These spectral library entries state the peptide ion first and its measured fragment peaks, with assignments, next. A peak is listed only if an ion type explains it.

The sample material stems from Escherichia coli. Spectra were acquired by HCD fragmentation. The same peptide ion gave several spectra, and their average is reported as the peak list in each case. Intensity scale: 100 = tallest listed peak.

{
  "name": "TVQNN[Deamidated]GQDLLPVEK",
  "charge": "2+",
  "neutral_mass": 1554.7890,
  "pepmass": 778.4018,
  "mz_values": [129.102,130.086,147.113,158.092,169.133,173.128,186.087,197.128,201.123,228.134,243.109,244.092,258.145,276.155,326.171,329.182,342.204,357.176,375.223,416.142,454.267,472.276,585.360,669.337,698.444,813.472,998.551,1113.578,1227.620],
  "intensity_values": [25,12,21,6,20,77,4,18,19,5,8,6,30,28,18,6,4,3,8,5,4,100,12,6,5,7,6,5,5],
  "label": ["y1-H2O+","y1-NH3+","y1+","internal GQ-CO","internal PV-CO","a2+","internal GQ","internal PV","b2+","internal VQ","internal QN","internal QD","y2-H2O+","y2+","internal PVE","b3+","internal DLL","internal QDL","y3+","internal N[Deamidated]GQD","y4-H2O+","y4+","y5+","y12-H2O++","y6+","y7+","y9+","y10+","y11+"]
}
Match confidence: 0.98

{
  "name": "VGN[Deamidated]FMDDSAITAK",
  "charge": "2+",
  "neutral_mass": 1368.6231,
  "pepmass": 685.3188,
  "mz_values": [104.053,120.081,129.102,130.086,147.113,157.097,173.056,200.139,201.123,215.139,218.150,235.108,263.103,272.124,319.198,320.124,362.102,389.130,391.197,419.193,432.282,451.164,476.226,503.320,590.351,705.378,802.394,820.404,933.435,951.444,1098.512,1213.540,1252.551,1270.562],
  "intensity_values": [11,57,28,7,18,19,6,4,8,3,13,75,21,13,43,19,3,6,31,8,13,4,3,7,18,25,3,71,4,100,13,11,3,26],
  "label": ["Imm-M","Imm-F","a2+","y1-NH3+","y1+","b2+","internal GN[Deamidated]","y2-H2O+","y2-NH3+","internal IT","y2+","internal N[Deamidated]F-CO","internal N[Deamidated]F","b3+","y3+","internal GN[Deamidated]F","internal MDD","internal DDSA","a4+","b4+","y4+","internal GN[Deamidated]FM","y9++","y5+","y6+","y7+","y8-H2O+","y8+","y9-H2O+","y9+","y10+","y11+","y12-H2O+","y12+"]
}
Match confidence: 0.99

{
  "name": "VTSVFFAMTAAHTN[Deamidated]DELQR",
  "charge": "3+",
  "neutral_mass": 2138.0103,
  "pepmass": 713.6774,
  "mz_values": [110.070,120.079,173.126,175.117,183.111,201.121,270.142,366.180,660.326,663.339,775.358,803.361,876.394,876.896,1084.491,1256.579],
  "intensity_values": [51,75,59,73,40,68,79,26,46,42,40,60,47,100,44,44],
  "label": ["Imm-H","Imm-F","a2+","y1+","b2-H2O+","b2+","b3-H2O+","internal FFA","y5+","b6-H2O+","y6+","y14++","y7+","y15++","y9+","y11+"]
}
Match confidence: 0.99

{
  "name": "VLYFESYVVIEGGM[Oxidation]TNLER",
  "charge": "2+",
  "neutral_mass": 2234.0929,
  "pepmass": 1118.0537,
  "mz_values": [120.081,136.076,175.119,185.165,213.160,277.120,283.144,304.163,311.139,376.226,440.185,523.290,553.269,632.339,652.337,829.414,836.404,874.440,884.426,893.414,902.430,958.453,983.495,1022.460,1071.542,1100.558,1109.064,1109.570,1110.079,1135.542,1170.613,1234.607,1269.670,1333.677,1496.752,1583.779],
  "intensity_values": [29,45,67,21,32,15,21,30,13,32,22,11,17,17,13,41,23,12,25,88,27,35,13,81,40,39,30,47,100,94,42,92,24,48,13,20],
  "label": ["Imm-F","Imm-Y","y1+","a2+","b2+","internal FE","internal YF-CO","y2+","internal YF","b3+","internal YFE","b4+","internal LYFE","y5+","b5+","y8-CH4SO+","y7+","a7+","b7-H2O+","y8+","b7+","y9-CH4SO+","b8-H2O+","y9+","y10-CH4SO+","b9+","p-H2O++","p-H2O++ isotope","p-H2O++ 2nd isotope","y10+","y11-CH4SO+","y11+","y12-CH4SO+","y12+","y13+","y14+"]
}
Match confidence: 0.99

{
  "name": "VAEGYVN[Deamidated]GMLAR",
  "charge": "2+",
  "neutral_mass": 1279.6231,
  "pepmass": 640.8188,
  "mz_values": [136.076,143.118,158.092,171.113,173.092,175.119,185.128,187.071,193.097,201.087,221.092,246.156,258.108,300.155,320.162,332.125,350.135,357.177,359.238,421.168,449.202,490.276,547.303,645.305,662.329,761.397,924.460,981.484,1110.528,1181.564],
  "intensity_values": [60,57,5,69,10,33,8,12,7,20,7,8,14,7,7,8,15,7,5,7,5,4,62,7,100,64,16,41,18,8],
  "label": ["Imm-Y","a2+","y1-NH3+","b2+","internal AE-CO","y1+","internal LA","internal EG","internal GY-CO","internal AE","internal GY","y2+","internal AEG","b3+","internal GYV","internal EGY-H2O","internal EGY","b4+","y3+","internal AEGY","internal EGYV","y4+","y5+","y6-NH3+","y6+","y7+","y8+","y9+","y10+","y11+"]
}
Match confidence: 0.99